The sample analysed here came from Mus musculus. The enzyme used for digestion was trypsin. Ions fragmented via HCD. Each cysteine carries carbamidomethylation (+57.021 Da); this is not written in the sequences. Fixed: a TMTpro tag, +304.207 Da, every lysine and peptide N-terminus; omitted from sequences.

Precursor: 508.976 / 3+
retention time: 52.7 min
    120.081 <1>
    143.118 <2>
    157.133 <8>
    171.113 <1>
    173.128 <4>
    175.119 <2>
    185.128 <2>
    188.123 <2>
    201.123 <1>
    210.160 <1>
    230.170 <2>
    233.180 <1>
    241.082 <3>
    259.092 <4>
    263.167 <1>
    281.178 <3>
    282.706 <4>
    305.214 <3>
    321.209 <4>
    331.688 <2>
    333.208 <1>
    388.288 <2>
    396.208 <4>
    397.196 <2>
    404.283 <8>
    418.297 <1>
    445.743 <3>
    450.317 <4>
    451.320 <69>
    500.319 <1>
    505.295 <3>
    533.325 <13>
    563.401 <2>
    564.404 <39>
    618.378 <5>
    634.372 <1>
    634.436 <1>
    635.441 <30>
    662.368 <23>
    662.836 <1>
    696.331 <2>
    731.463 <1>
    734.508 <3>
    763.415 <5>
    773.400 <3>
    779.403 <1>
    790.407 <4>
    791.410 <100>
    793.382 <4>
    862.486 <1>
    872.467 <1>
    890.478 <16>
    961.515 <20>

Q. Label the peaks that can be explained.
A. 451.32 = y1 +K | 564.40 = y2 +L | 282.71 = y2++ | 635.44 = y3 +A | 734.51 = y4 +V | 404.28 = b1 +V | 533.33 = b2 +E | 662.37 = b3 +E | 791.41 = b4 +E | 890.48 = b5 +V | 961.52 = b6 +A | 773.40 = b4-H2O | 872.47 = b5-H2O | 634.37 = a3 | 763.42 = a4 | 862.49 = a5 | 143.12 = internal VA-CO | 157.13 = internal AL-CO | 171.11 = internal VA | 185.13 = internal AL | 241.08 = internal EE-H2O | 259.09 = internal EE | 305.21 = cleaved tag

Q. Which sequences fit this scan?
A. VEEEVALK
Posterior probability: 0.99
Runners-up: n/a

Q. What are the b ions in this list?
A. b1, b2, b3, b4, b5 and b6.

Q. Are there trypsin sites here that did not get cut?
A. None present.

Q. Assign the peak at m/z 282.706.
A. It is y2++ at m/z 282.706: the last 2 residues (LK), charge 2+.

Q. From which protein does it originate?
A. Serine/threonine-protein phosphatase 2B catalytic subunit gamma isoform (Ppp3cc, P48455), residues 52 to 59.